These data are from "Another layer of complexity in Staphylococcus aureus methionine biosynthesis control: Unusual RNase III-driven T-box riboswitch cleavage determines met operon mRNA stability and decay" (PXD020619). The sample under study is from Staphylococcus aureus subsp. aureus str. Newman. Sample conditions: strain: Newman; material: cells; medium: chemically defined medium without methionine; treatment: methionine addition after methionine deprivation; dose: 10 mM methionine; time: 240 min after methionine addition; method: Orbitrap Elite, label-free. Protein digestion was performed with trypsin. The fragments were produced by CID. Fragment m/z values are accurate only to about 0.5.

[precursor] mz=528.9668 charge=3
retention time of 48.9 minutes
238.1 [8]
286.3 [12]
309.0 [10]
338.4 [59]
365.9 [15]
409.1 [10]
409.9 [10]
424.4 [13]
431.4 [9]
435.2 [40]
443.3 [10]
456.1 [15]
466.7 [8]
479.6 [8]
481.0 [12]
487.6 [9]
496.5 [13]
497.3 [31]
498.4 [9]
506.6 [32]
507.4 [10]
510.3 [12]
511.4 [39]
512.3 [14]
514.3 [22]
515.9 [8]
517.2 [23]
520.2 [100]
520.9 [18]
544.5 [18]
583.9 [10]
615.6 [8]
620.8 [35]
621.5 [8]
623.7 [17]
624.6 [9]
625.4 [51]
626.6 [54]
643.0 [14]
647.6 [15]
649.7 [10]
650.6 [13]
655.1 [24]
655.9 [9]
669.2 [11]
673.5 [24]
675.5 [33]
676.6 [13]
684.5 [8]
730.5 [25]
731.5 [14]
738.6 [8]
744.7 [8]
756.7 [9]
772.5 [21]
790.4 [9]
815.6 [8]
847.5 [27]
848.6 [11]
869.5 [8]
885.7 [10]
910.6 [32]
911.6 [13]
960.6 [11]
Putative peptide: (cam)-RPSVQIGDPFVGKK, moderate, 65%
Neutral mass: 1583.879 Da
Annotated peaks: {"431.4": "y4", "675.5": "y6 +PF", "338.4": "y6++", "790.4": "y7 +D", "847.5": "y8 +G", "424.4": "y8++", "960.6": "y9 +I", "481.0": "y9++", "497.3": "b4", "625.4": "b5 +Q", "738.6": "b6 +I", "910.6": "b8 +GD", "456.1": "b8++", "498.4": "b4 13C", "676.6": "y6 13C", "848.6": "y8 13C", "911.6": "b8 13C"}